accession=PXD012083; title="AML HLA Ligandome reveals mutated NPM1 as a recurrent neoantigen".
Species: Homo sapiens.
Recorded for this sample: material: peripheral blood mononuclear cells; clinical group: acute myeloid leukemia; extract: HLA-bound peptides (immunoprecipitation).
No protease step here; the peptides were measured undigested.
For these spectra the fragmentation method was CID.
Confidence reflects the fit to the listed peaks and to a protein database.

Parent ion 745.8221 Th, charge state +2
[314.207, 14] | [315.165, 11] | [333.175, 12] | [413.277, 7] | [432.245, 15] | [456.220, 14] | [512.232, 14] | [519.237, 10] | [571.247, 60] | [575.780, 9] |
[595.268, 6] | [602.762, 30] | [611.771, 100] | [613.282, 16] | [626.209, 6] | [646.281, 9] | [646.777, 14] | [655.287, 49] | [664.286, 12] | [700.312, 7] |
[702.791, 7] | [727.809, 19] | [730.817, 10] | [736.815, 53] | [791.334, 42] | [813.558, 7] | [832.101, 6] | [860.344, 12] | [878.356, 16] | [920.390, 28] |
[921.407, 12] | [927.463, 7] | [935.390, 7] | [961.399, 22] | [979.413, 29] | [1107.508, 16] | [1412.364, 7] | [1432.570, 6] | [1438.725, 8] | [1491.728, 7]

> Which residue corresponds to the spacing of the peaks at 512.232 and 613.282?
A residue mass of 101.048, that of threonine (T), matches the observed gap of 101.050.

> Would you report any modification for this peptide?
No, none.

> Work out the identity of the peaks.
512.232 (y4), 613.282 (y5 +T), 700.312 (y6 +S), 920.390 (y8 +GY), 456.220 (b4), 571.247 (b5 +D), 791.334 (b7 +GY), 878.356 (b8 +S), 979.413 (b9 +T), 1107.508 (b10 +K), 611.771 (b11^2 +D), 655.287 (b12^2 +S), 595.268 (y5-H2O), 860.344 (b8-H2O), 961.399 (b9-H2O), 602.762 (b11-H2O^2), 646.281 (b12-H2O^2), 646.777 (b12-NH3^2), 736.815 (parent-H2O^2)

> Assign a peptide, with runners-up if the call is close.
1. SPRDDGYSTKDSY (prob. 99%)